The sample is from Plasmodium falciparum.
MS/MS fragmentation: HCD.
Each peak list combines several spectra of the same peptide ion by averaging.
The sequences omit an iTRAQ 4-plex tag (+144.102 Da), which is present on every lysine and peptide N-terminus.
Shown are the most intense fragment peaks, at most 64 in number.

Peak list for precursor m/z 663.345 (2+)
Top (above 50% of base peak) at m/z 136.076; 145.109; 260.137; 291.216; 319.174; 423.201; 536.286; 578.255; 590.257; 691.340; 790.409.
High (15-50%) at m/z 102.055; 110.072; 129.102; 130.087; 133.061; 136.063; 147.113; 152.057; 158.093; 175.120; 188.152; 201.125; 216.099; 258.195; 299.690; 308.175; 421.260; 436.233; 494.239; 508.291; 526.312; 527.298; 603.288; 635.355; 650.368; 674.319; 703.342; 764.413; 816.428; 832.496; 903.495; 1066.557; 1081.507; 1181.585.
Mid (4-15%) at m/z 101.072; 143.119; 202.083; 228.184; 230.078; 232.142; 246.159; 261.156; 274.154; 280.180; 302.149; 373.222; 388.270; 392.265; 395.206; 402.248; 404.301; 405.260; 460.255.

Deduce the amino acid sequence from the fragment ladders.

Precursor at m/z 663.345 and 2+, hence neutral mass 1324.675 Da.

y ions: C-terminus first, starting mass water plus a proton (19.018):
y1 175.120: +156.102 = R
y2 232.142: +57.022 = G
y3 319.174: +87.032 = S
y? 578.255: +259.081 = perhaps M + Q (order unknown)
y? 691.340: +113.085 = L/I
y? 790.409: +99.069 = V
y? 903.495: +113.086 = L/I
y? 1066.557: +163.062 = Y
Beyond the last y ion, up to the whole peptide (MH+): 259.13 = D with the terminal +144.10

From the N-terminus, the b series, with one proton (1.007) as its origin:
b1 260.137: +259.130 = D with the terminal +144.10
b2 423.201: +163.064 = Y
b3 536.286: +113.085 = L/I
b4 635.355: +99.069 = V

That gives DYLVL<gap 259.081>SGR; these steps do not settle the rest. L = Leu or Ile.

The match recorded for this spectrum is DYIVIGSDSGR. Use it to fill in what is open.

GSD accounts for the 259.081 gap (calc. 259.080).
Its calculated mass is 1324.674 Da, and the precursor gives 1324.675.

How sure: 99%
Matched peaks: 136.076 [imm(Y)]; 145.109 [tag ion]; 158.093 [y1-17]; 175.120 [y1]; 232.142 [y2]; 260.137 [b1]; 302.149 [y3-17]; 319.174 [y3]; 395.206 [a2]; 423.201 [b2]; 508.291 [a3]; 536.286 [b3]; 578.255 [y6]; 635.355 [b4]; 674.319 [y7-17]; 691.340 [y7]; 790.409 [y8]; 903.495 [y9]; 1066.557 [y10]